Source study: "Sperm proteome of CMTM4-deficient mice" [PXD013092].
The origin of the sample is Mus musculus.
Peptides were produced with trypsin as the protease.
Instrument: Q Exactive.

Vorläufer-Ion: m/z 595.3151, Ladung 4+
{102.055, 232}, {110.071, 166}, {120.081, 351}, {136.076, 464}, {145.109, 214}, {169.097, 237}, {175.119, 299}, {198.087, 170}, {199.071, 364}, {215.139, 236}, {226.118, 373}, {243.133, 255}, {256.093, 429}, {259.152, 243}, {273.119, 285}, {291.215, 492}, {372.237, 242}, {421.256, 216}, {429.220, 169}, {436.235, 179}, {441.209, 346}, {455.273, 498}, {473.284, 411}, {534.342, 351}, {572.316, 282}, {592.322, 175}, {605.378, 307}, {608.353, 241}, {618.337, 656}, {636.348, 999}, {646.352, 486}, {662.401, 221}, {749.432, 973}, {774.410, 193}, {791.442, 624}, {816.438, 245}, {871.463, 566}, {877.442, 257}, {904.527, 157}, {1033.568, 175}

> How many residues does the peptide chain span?
20 residues.

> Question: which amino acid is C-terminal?
Arginine, written R.

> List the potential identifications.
{"[iTRAQ4plex]-LYLAGELELEMTPQGTLAER": 0.99}

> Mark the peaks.
immonium E = 102.055, immonium Y = 136.076, whole tag = 145.109, y1 = 175.119, b2 = 421.256, y8^2 = 436.235, b3 = 534.342, b4 = 605.378, y6 = 646.352, b5 = 662.401, y7 = 774.410, b6 = 791.442, y8 = 871.463, b7 = 904.527, b8 = 1033.568

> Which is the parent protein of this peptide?
Succinyl-CoA:3-ketoacid coenzyme A transferase 2A, mitochondrial (Oxct2a, Q9JJN4), residues 125 to 144 (other genes whose proteins hold it: 1).

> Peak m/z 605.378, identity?
The peak at m/z 605.378 comes from b4, that is, the first 4 residues (LYLA), charge 1+.

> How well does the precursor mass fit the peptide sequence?
Computed m/z 595.3153, giving -0.3 ppm error.